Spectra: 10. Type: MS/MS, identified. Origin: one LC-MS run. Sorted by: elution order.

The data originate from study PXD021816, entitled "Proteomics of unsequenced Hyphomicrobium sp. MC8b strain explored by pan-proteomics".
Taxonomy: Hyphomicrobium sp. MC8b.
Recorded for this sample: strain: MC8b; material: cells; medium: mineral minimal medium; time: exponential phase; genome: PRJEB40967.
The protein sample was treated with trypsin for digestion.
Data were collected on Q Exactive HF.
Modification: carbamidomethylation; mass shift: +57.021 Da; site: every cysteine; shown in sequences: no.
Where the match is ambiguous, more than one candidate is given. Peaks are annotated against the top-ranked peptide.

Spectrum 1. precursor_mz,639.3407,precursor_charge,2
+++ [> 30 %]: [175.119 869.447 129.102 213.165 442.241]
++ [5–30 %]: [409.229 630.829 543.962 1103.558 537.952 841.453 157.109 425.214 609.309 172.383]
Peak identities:
m/z 175.119: y1
m/z 409.229: y3
m/z 442.241: b4
m/z 869.447: b8
m/z 1103.558: b10
m/z 157.109: y1-H2O
m/z 425.214: b4-NH3
m/z 841.453: a8
m/z 630.829: parent-NH3^2
Call: RLGDQAVEPHR, fairly confident, 90%
Modified residues: none | Precursor error: +2.5 ppm | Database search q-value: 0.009

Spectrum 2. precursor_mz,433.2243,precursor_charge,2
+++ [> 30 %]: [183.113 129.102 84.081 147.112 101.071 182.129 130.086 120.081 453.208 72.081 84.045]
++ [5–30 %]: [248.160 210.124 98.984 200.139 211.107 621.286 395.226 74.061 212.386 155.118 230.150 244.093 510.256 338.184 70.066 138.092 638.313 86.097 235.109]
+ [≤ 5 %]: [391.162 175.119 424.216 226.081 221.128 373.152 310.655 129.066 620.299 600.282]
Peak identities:
m/z 147.112: y1
m/z 248.160: y2
m/z 395.226: y3
m/z 510.256: y4
m/z 638.313: y5
m/z 129.102: y1-H2O
m/z 130.086: y1-NH3
m/z 230.150: y2-H2O
m/z 620.299: y5-H2O
m/z 621.286: y5-NH3
m/z 310.655: y5-H2O^2
m/z 210.124: b2-H2O
m/z 211.107: b2-NH3
m/z 338.184: b3-H2O
m/z 453.208: b4-H2O
m/z 600.282: b5-H2O
m/z 101.071: a1
m/z 200.139: a2
m/z 424.216: parent-H2O^2
m/z 244.093: int(QD)
m/z 391.162: int(QDF)
m/z 72.081: immonium V
m/z 74.061: immonium T
m/z 84.045: immonium Q-NH3
m/z 84.081: immonium K-NH3
m/z 120.081: immonium F
Call: QVQDFTK, confident, 99%
Modified residues: none | Precursor error: -0.1 ppm | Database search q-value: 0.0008

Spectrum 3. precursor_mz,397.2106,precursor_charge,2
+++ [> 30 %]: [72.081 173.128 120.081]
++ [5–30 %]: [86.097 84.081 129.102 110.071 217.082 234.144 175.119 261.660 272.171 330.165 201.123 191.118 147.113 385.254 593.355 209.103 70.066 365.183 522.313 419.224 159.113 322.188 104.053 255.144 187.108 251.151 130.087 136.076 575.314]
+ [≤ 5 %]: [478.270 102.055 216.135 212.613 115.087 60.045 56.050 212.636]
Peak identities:
m/z 147.113: y1
m/z 234.144: y2
m/z 365.183: y3
m/z 478.270: y4
m/z 187.108: b2
m/z 129.102: y1-H2O
m/z 130.087: y1-NH3
m/z 216.135: y2-H2O
m/z 159.113: a2
m/z 330.165: int(SEL)
m/z 60.045: immonium S
m/z 72.081: immonium V
m/z 84.081: immonium K-NH3
m/z 86.097: immonium L/I
m/z 102.055: immonium E
m/z 104.053: immonium M
Call: VSELMSK, confident, 99%
Modified residues: none | Precursor error: +1.9 ppm | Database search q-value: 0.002

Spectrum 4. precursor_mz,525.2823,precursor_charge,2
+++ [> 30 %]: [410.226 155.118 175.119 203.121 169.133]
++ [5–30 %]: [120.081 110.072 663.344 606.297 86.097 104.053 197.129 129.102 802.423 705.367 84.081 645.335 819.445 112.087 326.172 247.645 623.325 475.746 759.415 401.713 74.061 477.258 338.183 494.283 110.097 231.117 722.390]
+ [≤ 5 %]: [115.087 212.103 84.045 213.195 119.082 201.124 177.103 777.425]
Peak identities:
m/z 175.119: y1
m/z 494.283: y3
m/z 623.325: y4
m/z 722.390: y5
m/z 819.445: y6
m/z 410.226: y6^2
m/z 475.746: y7^2
m/z 231.117: b2
m/z 477.258: y3-NH3
m/z 606.297: y4-NH3
m/z 705.367: y5-NH3
m/z 802.423: y6-NH3
m/z 401.713: y6-NH3^2
m/z 203.121: a2
m/z 169.133: int(PV-CO)
m/z 197.129: int(PV)
m/z 326.172: int(PVE)
m/z 645.335: int(PVEYR)
m/z 84.045: immonium E-H2O
m/z 104.053: immonium M
m/z 112.087: immonium R-NH3
Call: VMPVEYRR, confident, 99%
Modified residues: none | Precursor error: +1.2 ppm | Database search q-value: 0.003

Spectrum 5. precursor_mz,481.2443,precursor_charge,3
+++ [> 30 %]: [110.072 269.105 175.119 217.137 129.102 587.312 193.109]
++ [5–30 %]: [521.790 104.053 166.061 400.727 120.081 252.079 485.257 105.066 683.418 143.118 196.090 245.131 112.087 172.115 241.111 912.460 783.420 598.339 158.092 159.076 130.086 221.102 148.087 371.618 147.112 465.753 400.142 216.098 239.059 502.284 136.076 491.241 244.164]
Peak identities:
m/z 175.119: y1
m/z 502.284: y4
m/z 400.727: y7^2
m/z 521.790: y9^2
m/z 587.312: y10^2
m/z 269.105: b2
m/z 400.142: b3
m/z 158.092: y1-NH3
m/z 485.257: y4-NH3
m/z 598.339: y5-NH3
m/z 783.420: y7-NH3
m/z 912.460: y8-NH3
m/z 241.111: a2
m/z 217.137: int(MI-CO)
m/z 245.131: int(MI)
m/z 104.053: immonium M
m/z 110.072: immonium H
m/z 112.087: immonium R-NH3
Call: MHMIENAINGRR, fairly confident, 90%
Modified residues: none | Precursor error: +2.3 ppm | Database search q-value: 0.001

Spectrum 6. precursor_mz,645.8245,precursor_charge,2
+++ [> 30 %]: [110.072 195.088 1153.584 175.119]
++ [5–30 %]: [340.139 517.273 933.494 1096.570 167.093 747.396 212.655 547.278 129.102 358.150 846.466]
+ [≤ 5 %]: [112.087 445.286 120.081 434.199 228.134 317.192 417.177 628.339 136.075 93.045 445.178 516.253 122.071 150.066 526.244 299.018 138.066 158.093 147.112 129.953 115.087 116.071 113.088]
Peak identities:
m/z 175.119: y1
m/z 434.199: y4
m/z 547.278: y5
m/z 747.396: y7
m/z 846.466: y8
m/z 933.494: y9
m/z 1096.570: y10
m/z 1153.584: y11
m/z 195.088: b2
m/z 358.150: b3
m/z 445.178: b4
m/z 158.093: y1-NH3
m/z 417.177: y4-NH3
m/z 628.339: y6-H2O
m/z 340.139: b3-H2O
m/z 526.244: b5-H2O
m/z 167.093: a2
m/z 110.072: immonium H
m/z 112.087: immonium R-NH3
m/z 136.075: immonium Y
Call: HGYSVTVLGSDR, confident, 99%
Modified residues: none | Precursor error: -1.5 ppm | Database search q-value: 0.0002

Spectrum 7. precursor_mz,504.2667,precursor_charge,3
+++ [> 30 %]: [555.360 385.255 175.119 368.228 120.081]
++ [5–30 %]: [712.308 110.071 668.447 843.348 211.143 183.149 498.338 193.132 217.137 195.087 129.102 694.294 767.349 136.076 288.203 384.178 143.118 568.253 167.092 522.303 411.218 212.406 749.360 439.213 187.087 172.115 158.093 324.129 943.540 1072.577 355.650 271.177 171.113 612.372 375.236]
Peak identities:
m/z 175.119: y1
m/z 288.203: y2
m/z 385.255: y3
m/z 193.132: y3^2
m/z 498.338: y4
m/z 555.360: y5
m/z 668.447: y6
m/z 943.540: y9
m/z 1072.577: y10
m/z 439.213: b4
m/z 568.253: b5
m/z 712.308: b7
m/z 843.348: b8
m/z 158.093: y1-NH3
m/z 271.177: y2-NH3
m/z 368.228: y3-NH3
m/z 694.294: b7-H2O
m/z 217.137: a2
m/z 411.218: a4
m/z 143.118: int(LG-CO)
m/z 167.092: int(GH-CO)
m/z 171.113: int(LG)
m/z 183.149: int(LP-CO)
m/z 195.087: int(GH)
m/z 211.143: int(LP)
m/z 324.129: int(GHE)
m/z 110.071: immonium H
Call: MLGHESGMIGLPLR, confident, 99%
Modified residues: none | Precursor error: -0.9 ppm | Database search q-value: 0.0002

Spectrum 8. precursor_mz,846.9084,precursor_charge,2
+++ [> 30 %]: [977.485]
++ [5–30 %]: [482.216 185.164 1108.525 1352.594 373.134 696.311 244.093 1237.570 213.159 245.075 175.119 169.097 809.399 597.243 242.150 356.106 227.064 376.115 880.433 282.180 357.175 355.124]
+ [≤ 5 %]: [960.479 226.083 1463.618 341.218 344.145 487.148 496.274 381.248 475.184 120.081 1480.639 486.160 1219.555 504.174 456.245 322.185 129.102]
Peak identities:
m/z 175.119: y1
m/z 322.185: y2
m/z 482.216: y3
m/z 597.243: y4
m/z 696.311: y5
m/z 809.399: y6
m/z 880.433: y7
m/z 977.485: y8
m/z 1108.525: y9
m/z 1237.570: y10
m/z 1352.594: y11
m/z 213.159: b2
m/z 341.218: b3
m/z 456.245: b4
m/z 1219.555: y10-H2O
m/z 1463.618: y12-NH3
m/z 185.164: a2
m/z 169.097: int(PA)
m/z 227.064: int(DE-H2O)
m/z 242.150: int(LQ)
m/z 244.093: int(QD)
m/z 245.075: int(DE)
m/z 282.180: int(PAI)
m/z 355.124: int(QDE-H2O)
m/z 357.175: int(LQD)
m/z 373.134: int(QDE)
m/z 376.115: int(DEM)
m/z 381.248: int(PAIV)
m/z 496.274: int(PAIVD)
m/z 504.174: int(QDEM)
m/z 120.081: immonium F
Call: VLQDEMPAIVDCFR, confident, 99%
Modified residues: only the fixed ones | Precursor error: +0.7 ppm | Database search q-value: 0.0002

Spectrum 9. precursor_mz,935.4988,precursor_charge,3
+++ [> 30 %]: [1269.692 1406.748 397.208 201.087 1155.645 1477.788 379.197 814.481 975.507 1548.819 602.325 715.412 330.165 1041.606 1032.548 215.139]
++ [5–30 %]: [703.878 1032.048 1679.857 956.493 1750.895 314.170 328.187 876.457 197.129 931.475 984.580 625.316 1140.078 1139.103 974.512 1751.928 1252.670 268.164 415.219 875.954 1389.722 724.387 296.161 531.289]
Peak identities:
m/z 531.289: y4
m/z 602.325: y5
m/z 715.412: y6
m/z 814.481: y7
m/z 984.580: y9
m/z 1041.606: y10
m/z 1155.645: y11
m/z 1269.692: y12
m/z 1406.748: y13
m/z 703.878: y13^2
m/z 1477.788: y14
m/z 1548.819: y15
m/z 1679.857: y16
m/z 1750.895: y17
m/z 875.954: y17^2
m/z 975.507: y19^2
m/z 1032.048: y20^2
m/z 1139.103: y22^2
m/z 201.087: b2
m/z 314.170: b3
m/z 415.219: b4
m/z 1252.670: y12-NH3
m/z 1389.722: y13-NH3
m/z 931.475: y18-NH3^2
m/z 296.161: b3-H2O
m/z 397.208: b4-H2O
m/z 625.316: b6-H2O
m/z 724.387: b7-H2O
m/z 197.129: int(LT-H2O)
m/z 215.139: int(LT)
m/z 328.187: int(LDV)
m/z 330.165: int(TLD)
m/z 876.457: y17^2+i
m/z 1032.548: y20^2+i
Call: EALTLDVLAQAMAAHNNGGIVIAQVER, confident, 99%
Modified residues: none | Precursor error: +3.4 ppm | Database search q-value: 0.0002

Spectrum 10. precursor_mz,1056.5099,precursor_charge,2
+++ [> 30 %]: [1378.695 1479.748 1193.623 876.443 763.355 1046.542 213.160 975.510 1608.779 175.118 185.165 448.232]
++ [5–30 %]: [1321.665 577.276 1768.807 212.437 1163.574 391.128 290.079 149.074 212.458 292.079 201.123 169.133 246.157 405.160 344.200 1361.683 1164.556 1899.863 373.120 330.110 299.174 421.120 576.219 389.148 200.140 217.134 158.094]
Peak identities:
m/z 175.118: y1
m/z 246.157: y2
m/z 448.232: y4
m/z 577.276: y5
m/z 763.355: y6
m/z 876.443: y7
m/z 975.510: y8
m/z 1046.542: y9
m/z 1193.623: y10
m/z 1321.665: y11
m/z 1378.695: y12
m/z 1479.748: y13
m/z 1608.779: y14
m/z 1768.807: y15
m/z 1899.863: y16
m/z 213.160: b2
m/z 344.200: b3
m/z 158.094: y1-NH3
m/z 1361.683: y12-NH3
m/z 185.165: a2
m/z 290.079: int(CE)
m/z 292.079: int(MC)
m/z 373.120: int(CET-H2O)
m/z 391.128: int(CET)
m/z 405.160: int(LMC)
m/z 421.120: int(MCE)
Call: VLMCETGQFAVLWEAMAR, confident, 99%
Modified residues: only the fixed ones | Precursor error: +2.4 ppm | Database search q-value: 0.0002